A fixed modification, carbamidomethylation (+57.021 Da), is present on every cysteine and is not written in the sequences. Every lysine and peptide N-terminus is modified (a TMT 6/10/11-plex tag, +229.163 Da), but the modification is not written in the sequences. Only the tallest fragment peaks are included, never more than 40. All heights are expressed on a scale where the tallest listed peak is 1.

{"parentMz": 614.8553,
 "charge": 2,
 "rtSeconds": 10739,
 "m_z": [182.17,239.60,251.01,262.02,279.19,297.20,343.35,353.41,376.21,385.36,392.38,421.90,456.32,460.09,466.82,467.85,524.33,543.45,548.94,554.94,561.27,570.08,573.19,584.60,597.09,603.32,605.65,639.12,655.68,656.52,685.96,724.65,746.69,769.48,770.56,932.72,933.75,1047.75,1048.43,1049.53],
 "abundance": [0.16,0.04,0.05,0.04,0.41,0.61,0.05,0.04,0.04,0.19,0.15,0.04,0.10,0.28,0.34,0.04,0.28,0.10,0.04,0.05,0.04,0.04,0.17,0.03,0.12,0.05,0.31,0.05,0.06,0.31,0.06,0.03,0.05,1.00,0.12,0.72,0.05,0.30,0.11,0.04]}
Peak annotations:
182.17: y1 +Y
297.20: y2 +D
460.09: y3 +Y
573.19: y4 +L
343.35: b1 +I
456.32: b2 +L
543.45: b3 +S
656.52: b4 +L
769.48: b5 +L
932.72: b6 +Y
1047.75: b7 +D
279.19: y2-H2O
605.65: p-H2O²⁺
770.56: b5 iso1
933.75: b6 iso1
Proposed peptides:
1. ILSLLYDY (99%)
PTMs: only the fixed ones; Monoisotopic mass: 1227.6954 Da; Precursor mass error: +0.5 ppm; Intensity explained: 70%; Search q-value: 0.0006; Source protein: Uncharacterized protein (PAPYR_7483, A0ABQ8UD57); Species: Paratrimastix pyriformis; Measured neutral mass: 1227.696 Da

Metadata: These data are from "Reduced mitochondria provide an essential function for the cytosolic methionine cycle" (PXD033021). The sample was sourced from Paratrimastix pyriformis. Recorded for this sample: material: cells; tmt channels: differential centrifugation subcellular fractions (LOPIT). Peptides were generated by digestion with trypsin. Run on Orbitrap Fusion, fragmented with CID. Expect fragment mass errors of up to 0.5 m/z.